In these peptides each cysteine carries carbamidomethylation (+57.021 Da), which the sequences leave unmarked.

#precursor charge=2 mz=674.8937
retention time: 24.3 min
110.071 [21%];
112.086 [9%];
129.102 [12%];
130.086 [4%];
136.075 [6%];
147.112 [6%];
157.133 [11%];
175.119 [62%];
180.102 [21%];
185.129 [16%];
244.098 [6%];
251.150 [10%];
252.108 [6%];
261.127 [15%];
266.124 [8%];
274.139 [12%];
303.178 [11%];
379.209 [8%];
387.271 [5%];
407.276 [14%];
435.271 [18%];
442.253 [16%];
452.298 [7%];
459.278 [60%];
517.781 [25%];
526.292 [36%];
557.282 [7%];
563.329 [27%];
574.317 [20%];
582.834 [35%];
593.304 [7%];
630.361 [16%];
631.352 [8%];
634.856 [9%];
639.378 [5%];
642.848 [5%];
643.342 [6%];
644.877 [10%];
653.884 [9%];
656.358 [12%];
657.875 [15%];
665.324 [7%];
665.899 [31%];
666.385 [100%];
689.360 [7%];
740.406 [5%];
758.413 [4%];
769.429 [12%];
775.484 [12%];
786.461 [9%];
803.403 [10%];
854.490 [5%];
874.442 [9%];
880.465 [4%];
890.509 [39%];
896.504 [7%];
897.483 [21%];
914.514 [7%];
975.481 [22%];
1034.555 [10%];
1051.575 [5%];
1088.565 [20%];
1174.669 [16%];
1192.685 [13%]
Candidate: AILHQLVDQRR - high
Modified residues: none; Molecular formula: C58H101N21O16; Calculated mass: 1347.7735 Da; Error: -0.5 ppm; Matched intensity: 65%; Cleavages seen: 8 of 10
Peak labels:
175.119 y1
459.278 y3
786.461 y6
914.514 y7
1051.575 y8
526.292 y8(2+)
582.834 y9(2+)
639.378 y10(2+)
185.129 b2
435.271 b4
563.329 b5
775.484 b7
890.509 b8
1174.669 b10
442.253 y3-17
557.282 y4-17
769.429 y6-17
896.504 y7-18
897.483 y7-17
1034.555 y8-17
517.781 y8-17(2+)
574.317 y9-17(2+)
157.133 a2
407.276 a4
666.385 p-17(2+)
251.150 int LH
266.124 int HQ
379.209 int LHQ
110.071 immonium H
112.086 immonium R-17

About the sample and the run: Sample details: run type: standard. The technique used to fragment the peptides was HCD. Sample: chemically synthesised peptides.